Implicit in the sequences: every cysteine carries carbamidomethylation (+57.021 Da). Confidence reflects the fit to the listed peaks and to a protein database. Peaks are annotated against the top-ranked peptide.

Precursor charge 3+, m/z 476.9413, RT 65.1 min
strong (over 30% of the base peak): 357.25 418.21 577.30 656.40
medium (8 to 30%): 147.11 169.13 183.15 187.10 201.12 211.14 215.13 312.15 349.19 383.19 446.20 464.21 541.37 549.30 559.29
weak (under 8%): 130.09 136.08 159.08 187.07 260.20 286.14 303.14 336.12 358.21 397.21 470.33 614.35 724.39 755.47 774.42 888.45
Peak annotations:
ion	m/z
y1-17	130.09
immonium Y	136.08
y1	147.11
int(DA-28)	159.08
int(LP-28)	183.15
int(DA)	187.07
int(LP)	211.14
y2	260.20
int(VDA)	286.14
int(PVD)	312.15
int(GYD)	336.12
b3	349.19
y3	357.25
int(PVDA)	383.19
int(DAIP)	397.21
b4-18	446.20
b4	464.21
y4	470.33
y5	541.37
a5	549.30
b5-18	559.29
b5	577.30
y6	656.40
y7	755.47
b8	888.45
Match: KGYDLPVDAIPIK
Reliability: very high, 99%
Modified residues: none
Calculated monoisotopic mass: 1427.8024 Da
Intensity explained: 82%
Organism: Mus musculus
Stretches of unproven order: K1-Y3

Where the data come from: In terms of species, the sample is from Mus musculus. The sample: material: soleus muscle fiber sarcoplasm, laser-microdissected; extract: tryptic digest. Peptides were generated by digestion with trypsin. Instrument | Q Exactive.